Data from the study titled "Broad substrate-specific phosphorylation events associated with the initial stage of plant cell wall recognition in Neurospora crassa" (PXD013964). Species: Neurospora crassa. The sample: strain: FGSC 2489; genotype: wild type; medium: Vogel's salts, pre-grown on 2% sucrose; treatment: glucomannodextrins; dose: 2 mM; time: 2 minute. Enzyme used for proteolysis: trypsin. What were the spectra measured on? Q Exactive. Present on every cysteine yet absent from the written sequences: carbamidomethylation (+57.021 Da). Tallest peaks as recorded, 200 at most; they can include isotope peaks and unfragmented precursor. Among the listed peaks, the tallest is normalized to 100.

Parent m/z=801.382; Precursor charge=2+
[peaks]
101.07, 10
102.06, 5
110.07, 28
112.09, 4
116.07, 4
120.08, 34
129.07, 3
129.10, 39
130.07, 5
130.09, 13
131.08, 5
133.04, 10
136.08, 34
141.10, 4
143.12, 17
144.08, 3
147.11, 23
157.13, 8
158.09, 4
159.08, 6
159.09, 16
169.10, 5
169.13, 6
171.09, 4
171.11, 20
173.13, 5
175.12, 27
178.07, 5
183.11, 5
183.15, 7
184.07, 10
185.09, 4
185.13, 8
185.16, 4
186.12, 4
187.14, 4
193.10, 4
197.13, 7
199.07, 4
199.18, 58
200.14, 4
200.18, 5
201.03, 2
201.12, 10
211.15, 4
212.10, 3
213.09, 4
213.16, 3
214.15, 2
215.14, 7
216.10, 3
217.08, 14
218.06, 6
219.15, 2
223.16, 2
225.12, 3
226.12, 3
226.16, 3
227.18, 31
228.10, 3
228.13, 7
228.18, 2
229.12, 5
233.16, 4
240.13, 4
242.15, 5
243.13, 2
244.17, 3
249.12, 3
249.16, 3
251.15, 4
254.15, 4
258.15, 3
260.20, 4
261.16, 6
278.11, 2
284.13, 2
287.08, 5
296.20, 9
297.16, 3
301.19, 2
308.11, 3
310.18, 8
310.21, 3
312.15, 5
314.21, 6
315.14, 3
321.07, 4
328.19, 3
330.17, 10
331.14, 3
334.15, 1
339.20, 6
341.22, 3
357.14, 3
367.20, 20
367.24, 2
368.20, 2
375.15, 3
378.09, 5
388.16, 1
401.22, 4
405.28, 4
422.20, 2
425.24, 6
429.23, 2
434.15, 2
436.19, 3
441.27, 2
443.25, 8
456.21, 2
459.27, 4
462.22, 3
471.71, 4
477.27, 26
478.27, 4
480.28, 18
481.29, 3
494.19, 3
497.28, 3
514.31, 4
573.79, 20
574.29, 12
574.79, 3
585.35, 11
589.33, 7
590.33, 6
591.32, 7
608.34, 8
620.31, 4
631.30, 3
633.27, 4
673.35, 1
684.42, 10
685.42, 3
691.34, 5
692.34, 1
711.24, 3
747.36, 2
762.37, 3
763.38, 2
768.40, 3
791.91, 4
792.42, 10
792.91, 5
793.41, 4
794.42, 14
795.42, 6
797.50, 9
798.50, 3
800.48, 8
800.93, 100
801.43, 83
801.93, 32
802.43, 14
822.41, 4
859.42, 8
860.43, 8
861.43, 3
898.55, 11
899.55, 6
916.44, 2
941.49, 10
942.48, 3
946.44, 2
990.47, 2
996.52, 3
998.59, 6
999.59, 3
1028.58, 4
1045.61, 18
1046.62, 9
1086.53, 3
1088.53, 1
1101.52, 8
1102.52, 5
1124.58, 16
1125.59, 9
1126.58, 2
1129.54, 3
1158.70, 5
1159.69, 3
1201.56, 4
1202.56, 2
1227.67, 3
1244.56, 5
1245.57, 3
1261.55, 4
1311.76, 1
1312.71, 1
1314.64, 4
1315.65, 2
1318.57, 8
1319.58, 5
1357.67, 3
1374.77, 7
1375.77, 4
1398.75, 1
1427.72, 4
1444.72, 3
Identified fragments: y_1 at 147.11; y_2 at 310.18; y_3 at 367.20; y_4 at 480.28; y_5 at 608.34; y_6 at 794.42; y_7 at 941.49; y_8 at 1101.52; y_9 at 1261.55; y_10 at 1318.57; b_2 at 171.11; b_4 at 341.22; y_1-H2O at 129.10; y_1-NH3 at 130.09; y_5-NH3 at 591.32; a_2 at 143.12; int(GIG) at 228.13; int(IGC) at 331.14; int(GCC) at 378.09; int(GIGC) at 388.16; int(CFW) at 494.19; Q immonium at 101.07; F immonium at 120.08; C(cam) immonium at 133.04; Y immonium at 136.08; W immonium at 159.09; y_3 iso1 at 368.20; y_4 iso1 at 481.29; y_6 iso1 at 795.42; y_8 iso1 at 1102.52; y_10 iso1 at 1319.58
ID: IGIGCCFWQLGYK, probability 0.99
Modifications: only the fixed ones | Calculated mass: 1600.7530 Da | Bonds covered: 11 of 12 | Neutral mass: 1600.749 Da | Order not shown by the fragments: I1-G2